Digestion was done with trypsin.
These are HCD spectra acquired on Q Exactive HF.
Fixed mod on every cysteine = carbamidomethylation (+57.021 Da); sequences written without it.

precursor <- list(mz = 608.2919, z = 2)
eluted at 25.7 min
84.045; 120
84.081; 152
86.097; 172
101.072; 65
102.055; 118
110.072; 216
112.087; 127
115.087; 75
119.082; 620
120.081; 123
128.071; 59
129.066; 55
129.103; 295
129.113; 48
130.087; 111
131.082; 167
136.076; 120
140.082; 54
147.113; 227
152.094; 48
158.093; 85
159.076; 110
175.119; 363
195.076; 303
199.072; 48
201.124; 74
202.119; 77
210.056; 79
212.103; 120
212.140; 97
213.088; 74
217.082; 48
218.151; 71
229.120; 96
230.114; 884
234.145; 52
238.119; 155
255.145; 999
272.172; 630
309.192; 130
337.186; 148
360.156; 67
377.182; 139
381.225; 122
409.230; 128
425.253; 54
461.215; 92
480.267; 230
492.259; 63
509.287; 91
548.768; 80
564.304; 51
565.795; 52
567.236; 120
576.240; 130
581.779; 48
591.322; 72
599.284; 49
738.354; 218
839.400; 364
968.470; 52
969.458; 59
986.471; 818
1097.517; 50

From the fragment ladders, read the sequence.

The precursor appears at m/z 608.2919 with charge 2+; its neutral mass is 1214.569 Da.

y-ion series, C-terminus onward, starting at 19.018 (water plus a proton):
y1 175.119: +156.101 = R
y2 272.172: +97.053 = P
y3 409.230: +137.058 = H
y4 480.267: +71.037 = A
y6 738.354: +258.087 = a gap consistent with E + E
y7 839.400: +101.046 = T
y8 986.471: +147.071 = F
MH+ - last y ion: 229.11 = tentatively Q + T, order unknown

b series read N-terminus first; origin at a proton (1.007):
b2 230.114: +229.107 = tentatively Q + T, order unknown
b3 377.182: +147.068 = F

The steps fix [gap 229.107]FT[gap 258.087]AHPR, where a mass stands for residues that they leave open.

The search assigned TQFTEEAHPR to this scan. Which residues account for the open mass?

TQ weighs 229.106, for the gap of 229.107.
EE weighs 258.085, for the gap of 258.087.
The whole peptide comes to 1214.568 Da, against 1214.569 measured.

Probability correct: 0.99
What each peak is: y2-NH3 255.145, b2 230.114, y8 986.471, y2 272.172, y7 839.400, y1 175.119, y4 480.267, y6 738.354, imm. H 110.072, b3 377.182, y3 409.230, imm. R-NH3 112.087, imm. F 120.081, imm. E-H2O 84.045, b2-H2O 212.103, imm. E 102.055, y1-NH3 158.093, y9-H2O^2+ 548.768, a2 202.119, b2-NH3 213.088, b3-NH3 360.156, imm. Q 101.072, p-H2O^2+ 599.284, imm. R 129.113